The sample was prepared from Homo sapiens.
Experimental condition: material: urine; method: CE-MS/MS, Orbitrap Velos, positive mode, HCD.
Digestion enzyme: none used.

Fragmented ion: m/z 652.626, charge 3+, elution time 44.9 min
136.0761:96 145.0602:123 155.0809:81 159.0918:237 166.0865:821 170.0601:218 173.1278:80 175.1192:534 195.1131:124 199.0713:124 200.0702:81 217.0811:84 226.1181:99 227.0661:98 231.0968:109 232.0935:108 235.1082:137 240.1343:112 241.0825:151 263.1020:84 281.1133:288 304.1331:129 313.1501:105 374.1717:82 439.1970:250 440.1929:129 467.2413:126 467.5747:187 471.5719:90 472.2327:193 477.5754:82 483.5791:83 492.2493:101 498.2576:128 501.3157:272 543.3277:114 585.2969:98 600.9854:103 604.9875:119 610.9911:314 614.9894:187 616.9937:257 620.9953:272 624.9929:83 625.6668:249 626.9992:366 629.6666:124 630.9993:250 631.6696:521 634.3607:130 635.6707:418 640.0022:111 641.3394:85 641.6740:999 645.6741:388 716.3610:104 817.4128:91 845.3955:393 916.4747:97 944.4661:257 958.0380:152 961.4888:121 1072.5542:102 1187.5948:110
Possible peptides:
1. WERPFEVKDTEEEDF (confident)
Modifications: none
Chemical formula: C88H122N20O31
Protein match: Alpha-1-antitrypsin (SERPINA1, P01009)
Location: 218-232
Organism: Homo sapiens
Order not shown by the fragments: W1-R3, P4-F5, T10-E13
Matched peaks: y1 at 166.0865 | y2 at 281.1133 | b3 at 472.2327 | b5 at 716.3610 | b6 at 845.3955 | b7 at 944.4661 | b8 at 1072.5542 | b9 at 1187.5948 | y2-18 at 263.1020 | b9-18^2+ at 585.2969 | a7 at 916.4747 | int PFE at 374.1717 | Imm-W at 159.0918